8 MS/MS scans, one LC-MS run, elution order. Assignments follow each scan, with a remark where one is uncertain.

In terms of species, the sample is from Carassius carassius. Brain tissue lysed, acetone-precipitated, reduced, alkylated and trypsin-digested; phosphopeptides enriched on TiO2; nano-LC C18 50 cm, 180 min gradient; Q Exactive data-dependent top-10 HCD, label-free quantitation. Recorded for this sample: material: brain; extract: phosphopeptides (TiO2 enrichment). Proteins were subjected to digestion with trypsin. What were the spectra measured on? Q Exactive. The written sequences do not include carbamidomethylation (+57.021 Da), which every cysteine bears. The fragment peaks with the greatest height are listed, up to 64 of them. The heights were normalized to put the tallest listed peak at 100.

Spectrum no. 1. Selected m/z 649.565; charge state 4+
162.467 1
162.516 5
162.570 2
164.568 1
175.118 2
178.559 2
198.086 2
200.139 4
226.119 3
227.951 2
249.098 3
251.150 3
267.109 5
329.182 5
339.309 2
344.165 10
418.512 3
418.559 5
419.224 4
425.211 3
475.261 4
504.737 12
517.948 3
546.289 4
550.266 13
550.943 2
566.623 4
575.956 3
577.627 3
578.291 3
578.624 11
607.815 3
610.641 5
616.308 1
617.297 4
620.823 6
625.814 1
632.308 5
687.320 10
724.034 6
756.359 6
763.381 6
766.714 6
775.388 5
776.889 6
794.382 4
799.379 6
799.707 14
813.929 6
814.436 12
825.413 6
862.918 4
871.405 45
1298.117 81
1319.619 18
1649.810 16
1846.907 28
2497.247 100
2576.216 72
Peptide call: AKEHLLEQTKS(ph)LEHPSHMASNK
ID confidence: leaning
Competing matches: AKEHLLEQT(ph)KSLEHPSHMASNK [doubtful]
Same sequence; the site is what is uncertain.
Peak annotations (top candidate):
162.467 1 n/a
162.516 5 n/a
162.570 2 n/a
164.568 1 n/a
175.118 2 n/a
178.559 2 n/a
198.086 2 n/a
200.139 4 b2
226.119 3 n/a
227.951 2 n/a
249.098 3 n/a
251.150 3 n/a
267.109 5 n/a
329.182 5 b3
339.309 2 n/a
344.165 10 y6++
418.512 3 n/a
418.559 5 n/a
419.224 4 y4
425.211 3 n/a
475.261 4 b8++
504.737 12 y9++
517.948 3 n/a
546.289 4 n/a
550.266 13 y5
550.943 2 n/a
566.623 4 n/a
575.956 3 n/a
577.627 3 n/a
578.291 3 n/a
578.624 11 n/a
607.815 3 n/a
610.641 5 n/a
616.308 1 n/a
617.297 4 n/a
620.823 6 n/a
625.814 1 n/a
632.308 5 n/a
687.320 10 y6
724.034 6 n/a
756.359 6 y19+++
763.381 6 n/a
766.714 6 n/a
775.388 5 n/a
776.889 6 n/a
794.382 4 b13++
799.379 6 y20+++
799.707 14 y20+++ isotope
813.929 6 b14-H3PO4++
814.436 12 n/a
825.413 6 n/a
862.918 4 b14++
871.405 45 y8
1298.117 81 precursor++
1319.619 18 y12-H3PO4
1649.810 16 n/a
1846.907 28 n/a
2497.247 100 n/a
2576.216 72 n/a

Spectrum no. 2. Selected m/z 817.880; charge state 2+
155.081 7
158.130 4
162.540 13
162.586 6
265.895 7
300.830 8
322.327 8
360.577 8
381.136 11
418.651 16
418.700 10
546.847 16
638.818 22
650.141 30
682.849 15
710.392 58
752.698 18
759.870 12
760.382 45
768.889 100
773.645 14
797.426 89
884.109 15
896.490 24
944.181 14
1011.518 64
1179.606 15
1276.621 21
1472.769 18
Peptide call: ATANS(ph)VDVSPVTTHR
ID confidence: fairly confident
Competing matches: nothing close
Peak annotations:
155.081 7 b2-H2O
158.130 4 n/a
162.540 13 n/a
162.586 6 n/a
265.895 7 n/a
300.830 8 n/a
322.327 8 n/a
360.577 8 n/a
381.136 11 n/a
418.651 16 n/a
418.700 10 n/a
546.847 16 n/a
638.818 22 n/a
650.141 30 n/a
682.849 15 y13-H3PO4++
710.392 58 y6
752.698 18 n/a
759.870 12 n/a
760.382 45 n/a
768.889 100 precursor-H3PO4++
773.645 14 n/a
797.426 89 y7
884.109 15 n/a
896.490 24 y8
944.181 14 n/a
1011.518 64 y9
1179.606 15 y11-H3PO4
1276.621 21 n/a
1472.769 18 n/a

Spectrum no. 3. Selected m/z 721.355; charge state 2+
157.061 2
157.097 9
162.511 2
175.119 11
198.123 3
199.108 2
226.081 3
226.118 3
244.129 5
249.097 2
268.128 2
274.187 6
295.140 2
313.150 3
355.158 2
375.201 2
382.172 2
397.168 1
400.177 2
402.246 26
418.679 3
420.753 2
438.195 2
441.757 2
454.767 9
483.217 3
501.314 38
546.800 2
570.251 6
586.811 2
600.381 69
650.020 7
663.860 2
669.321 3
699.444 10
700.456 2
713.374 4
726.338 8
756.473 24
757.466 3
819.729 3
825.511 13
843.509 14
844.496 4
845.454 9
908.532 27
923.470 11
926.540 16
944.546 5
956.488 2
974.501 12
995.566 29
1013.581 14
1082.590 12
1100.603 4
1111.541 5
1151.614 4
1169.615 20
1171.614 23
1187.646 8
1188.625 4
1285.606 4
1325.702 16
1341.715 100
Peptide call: GVSSS(ph)TSGVVVQVR
ID confidence: leaning
Competing matches: GVSSST(ph)SGVVVQVR [doubtful]; GVSSSTS(ph)GVVVQVR [doubtful]
Same sequence; the site is what is uncertain.
Peak annotations (top candidate):
157.061 2 n/a
157.097 9 b2
162.511 2 n/a
175.119 11 y1
198.123 3 n/a
199.108 2 n/a
226.081 3 n/a
226.118 3 b3-H2O
244.129 5 b3
249.097 2 n/a
268.128 2 n/a
274.187 6 y2
295.140 2 n/a
313.150 3 b4-H2O
355.158 2 n/a
375.201 2 n/a
382.172 2 n/a
397.168 1 n/a
400.177 2 b5-H3PO4
402.246 26 y3
418.679 3 n/a
420.753 2 n/a
438.195 2 n/a
441.757 2 n/a
454.767 9 n/a
483.217 3 n/a
501.314 38 y4
546.800 2 n/a
570.251 6 n/a
586.811 2 n/a
600.381 69 y5
650.020 7 n/a
663.860 2 n/a
669.321 3 n/a
699.444 10 y6
700.456 2 n/a
713.374 4 n/a
726.338 8 n/a
756.473 24 y7
757.466 3 n/a
819.729 3 n/a
825.511 13 n/a
843.509 14 y8
844.496 4 n/a
845.454 9 n/a
908.532 27 n/a
923.470 11 n/a
926.540 16 y9-H2O
944.546 5 y9
956.488 2 n/a
974.501 12 n/a
995.566 29 n/a
1013.581 14 y10-H3PO4
1082.590 12 n/a
1100.603 4 y11-H3PO4
1111.541 5 y10
1151.614 4 n/a
1169.615 20 b13-H3PO4
1171.614 23 n/a
1187.646 8 y12-H3PO4
1188.625 4 n/a
1285.606 4 y12
1325.702 16 n/a
1341.715 100 n/a

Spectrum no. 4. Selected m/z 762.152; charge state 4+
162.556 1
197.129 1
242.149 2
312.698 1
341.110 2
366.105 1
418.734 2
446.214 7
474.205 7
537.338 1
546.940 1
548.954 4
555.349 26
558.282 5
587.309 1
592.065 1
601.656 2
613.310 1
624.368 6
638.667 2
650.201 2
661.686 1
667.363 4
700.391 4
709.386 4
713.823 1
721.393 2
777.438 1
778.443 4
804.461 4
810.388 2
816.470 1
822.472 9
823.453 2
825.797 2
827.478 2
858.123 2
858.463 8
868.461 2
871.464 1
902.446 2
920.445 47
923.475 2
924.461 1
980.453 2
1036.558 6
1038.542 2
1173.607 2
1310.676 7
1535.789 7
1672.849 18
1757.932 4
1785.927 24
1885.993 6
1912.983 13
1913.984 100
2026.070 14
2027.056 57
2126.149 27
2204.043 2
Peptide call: (pyro)-QPQHPPAALIHHPQHLQLVPTS(ph)PPTLK
ID confidence: confident
Competing matches: nothing close
Peak annotations:
162.556 1 n/a
197.129 1 internal VP
242.149 2 internal LQ
312.698 1 n/a
341.110 2 n/a
366.105 1 internal PTS(ph)
418.734 2 n/a
446.214 7 a4
474.205 7 b4
537.338 1 y5-H2O
546.940 1 n/a
548.954 4 n/a
555.349 26 y5
558.282 5 b15+++
587.309 1 b11++
592.065 1 n/a
601.656 2 n/a
613.310 1 n/a
624.368 6 y6-H3PO4
638.667 2 b17+++
650.201 2 n/a
661.686 1 n/a
667.363 4 n/a
700.391 4 n/a
709.386 4 b19+++
713.823 1 n/a
721.393 2 n/a
777.438 1 n/a
778.443 4 n/a
804.461 4 n/a
810.388 2 b8
816.470 1 n/a
822.472 9 y8-H3PO4
823.453 2 n/a
825.797 2 n/a
827.478 2 n/a
858.123 2 y23+++
858.463 8 n/a
868.461 2 y15++
871.464 1 n/a
902.446 2 y8-H2O
920.445 47 y8
923.475 2 b9
924.461 1 n/a
980.453 2 n/a
1036.558 6 b10
1038.542 2 n/a
1173.607 2 b11
1310.676 7 b12
1535.789 7 b14
1672.849 18 b15
1757.932 4 a16
1785.927 24 b16
1885.993 6 a17
1912.983 13 n/a
1913.984 100 b17
2026.070 14 n/a
2027.056 57 b18
2126.149 27 b19
2204.043 2 n/a

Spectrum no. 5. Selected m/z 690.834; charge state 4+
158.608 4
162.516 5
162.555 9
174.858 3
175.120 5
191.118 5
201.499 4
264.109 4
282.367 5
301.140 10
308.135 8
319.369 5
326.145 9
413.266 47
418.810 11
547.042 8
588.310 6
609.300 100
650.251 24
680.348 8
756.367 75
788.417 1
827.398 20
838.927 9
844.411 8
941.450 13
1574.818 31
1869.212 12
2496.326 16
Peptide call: STHPLLNKS(ph)QSLTNAFNAFGETFR
ID confidence: tentative
Competing matches: STHPLLNKSQS(ph)LTNAFNAFGETFR [doubtful]; S(ph)THPLLNKSQSLTNAFNAFGETFR [doubtful]
Same sequence; the site is what is uncertain.
Peak annotations (top candidate):
158.608 4 n/a
162.516 5 n/a
162.555 9 n/a
174.858 3 n/a
175.120 5 y1
191.118 5 n/a
201.499 4 n/a
264.109 4 n/a
282.367 5 n/a
301.140 10 n/a
308.135 8 b3-H2O
319.369 5 n/a
326.145 9 b3
413.266 47 n/a
418.810 11 n/a
547.042 8 n/a
588.310 6 b11-H3PO4++
609.300 100 y5
650.251 24 n/a
680.348 8 n/a
756.367 75 y6
788.417 1 n/a
827.398 20 y7
838.927 9 n/a
844.411 8 n/a
941.450 13 y8
1574.818 31 b15-H3PO4
1869.212 12 n/a
2496.326 16 n/a

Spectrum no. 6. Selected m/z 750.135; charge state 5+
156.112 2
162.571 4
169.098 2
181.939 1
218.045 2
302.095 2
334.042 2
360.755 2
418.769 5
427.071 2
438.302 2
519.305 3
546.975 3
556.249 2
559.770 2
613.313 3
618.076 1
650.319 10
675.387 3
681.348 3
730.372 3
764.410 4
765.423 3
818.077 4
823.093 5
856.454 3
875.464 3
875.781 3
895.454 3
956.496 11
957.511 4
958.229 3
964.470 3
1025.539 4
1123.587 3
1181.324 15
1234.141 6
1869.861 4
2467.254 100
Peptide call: S(ph)HSDDEEDEGVPASYHTVSFQLLDLMHTLHTR
ID confidence: doubtful
Competing matches: SHS(ph)DDEEDEGVPASYHTVSFQLLDLMHTLHTR [doubtful]
Same sequence; the site is what is uncertain.
Peak annotations (top candidate):
156.112 2 n/a
162.571 4 n/a
169.098 2 internal PA
181.939 1 n/a
218.045 2 n/a
302.095 2 internal DEG
334.042 2 n/a
360.755 2 n/a
418.769 5 n/a
427.071 2 n/a
438.302 2 n/a
519.305 3 n/a
546.975 3 n/a
556.249 2 internal PASYH
559.770 2 n/a
613.313 3 n/a
618.076 1 n/a
650.319 10 n/a
675.387 3 n/a
681.348 3 n/a
730.372 3 n/a
764.410 4 y6
765.423 3 n/a
818.077 4 n/a
823.093 5 y21+++
856.454 3 y14++
875.464 3 n/a
875.781 3 n/a
895.454 3 y7
956.496 11 y16++
957.511 4 n/a
958.229 3 n/a
964.470 3 n/a
1025.539 4 n/a
1123.587 3 y9
1181.324 15 b10
1234.141 6 y21++
1869.861 4 n/a
2467.254 100 y21

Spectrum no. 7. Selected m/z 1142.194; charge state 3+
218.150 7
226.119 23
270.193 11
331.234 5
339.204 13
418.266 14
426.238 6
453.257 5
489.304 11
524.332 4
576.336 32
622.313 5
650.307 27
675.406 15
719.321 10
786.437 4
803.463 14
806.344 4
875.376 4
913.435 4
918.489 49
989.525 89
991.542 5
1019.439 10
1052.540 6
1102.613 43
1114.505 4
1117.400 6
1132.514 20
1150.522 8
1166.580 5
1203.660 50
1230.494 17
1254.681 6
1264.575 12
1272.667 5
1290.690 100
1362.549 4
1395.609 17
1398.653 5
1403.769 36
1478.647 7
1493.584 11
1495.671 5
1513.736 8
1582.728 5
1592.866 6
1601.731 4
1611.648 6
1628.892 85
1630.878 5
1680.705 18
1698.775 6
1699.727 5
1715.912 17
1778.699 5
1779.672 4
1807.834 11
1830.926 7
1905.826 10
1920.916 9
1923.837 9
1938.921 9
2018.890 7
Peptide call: RLS(ph)NVSSS(ph)GSINMTDSPQLSTLADQVSASLAK
ID confidence: tentative
Competing matches: RLS(ph)NVS(ph)SSGSINMTDSPQLSTLADQVSASLAK [doubtful]; RLS(ph)NVSS(ph)SGSINMTDSPQLSTLADQVSASLAK [doubtful]; RLS(ph)NVSSSGS(ph)INMTDSPQLSTLADQVSASLAK [doubtful]
Same sequence; the site is what is uncertain.
Peak annotations (top candidate):
218.150 7 y2
226.119 23 internal PQ
270.193 11 b2
331.234 5 y3
339.204 13 internal PQL
418.266 14 y4
426.238 6 internal SPQL
453.257 5 b4-H3PO4
489.304 11 y5
524.332 4 n/a
576.336 32 y6
622.313 5 n/a
650.307 27 b5
675.406 15 y7
719.321 10 b6-H2O
786.437 4 y8-NH3
803.463 14 y8
806.344 4 n/a
875.376 4 n/a
913.435 4 n/a
918.489 49 y9
989.525 89 y10
991.542 5 n/a
1019.439 10 n/a
1052.540 6 n/a
1102.613 43 y11
1114.505 4 n/a
1117.400 6 b10-H2O
1132.514 20 n/a
1150.522 8 b11-H3PO4
1166.580 5 n/a
1203.660 50 y12
1230.494 17 b11-H2O
1254.681 6 n/a
1264.575 12 b12-H3PO4
1272.667 5 n/a
1290.690 100 y13
1362.549 4 b12
1395.609 17 b13-H3PO4
1398.653 5 n/a
1403.769 36 y14
1478.647 7 n/a
1493.584 11 b13
1495.671 5 n/a
1513.736 8 n/a
1582.728 5 n/a
1592.866 6 n/a
1601.731 4 n/a
1611.648 6 n/a
1628.892 85 y16
1630.878 5 n/a
1680.705 18 n/a
1698.775 6 n/a
1699.727 5 n/a
1715.912 17 y17
1778.699 5 n/a
1779.672 4 b16-NH3
1807.834 11 n/a
1830.926 7 n/a
1905.826 10 n/a
1920.916 9 n/a
1923.837 9 b18-H3PO4
1938.921 9 n/a
2018.890 7 n/a

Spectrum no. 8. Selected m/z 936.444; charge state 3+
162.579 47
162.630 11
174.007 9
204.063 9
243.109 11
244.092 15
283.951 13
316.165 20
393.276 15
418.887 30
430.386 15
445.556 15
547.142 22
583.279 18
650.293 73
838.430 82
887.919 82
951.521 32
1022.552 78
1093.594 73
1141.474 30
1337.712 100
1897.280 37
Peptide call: (ac)-TDQGNNNQNISQNPFAALFSSLADAK
ID confidence: tentative
Competing matches: nothing close
Peak annotations:
162.579 47 n/a
162.630 11 n/a
174.007 9 n/a
204.063 9 n/a
243.109 11 internal NQ
244.092 15 internal DQ
283.951 13 n/a
316.165 20 internal PFA
393.276 15 n/a
418.887 30 n/a
430.386 15 n/a
445.556 15 n/a
547.142 22 n/a
583.279 18 n/a
650.293 73 n/a
838.430 82 y8
887.919 82 n/a
951.521 32 y9
1022.552 78 y10
1093.594 73 y11
1141.474 30 b10
1337.712 100 y13
1897.280 37 n/a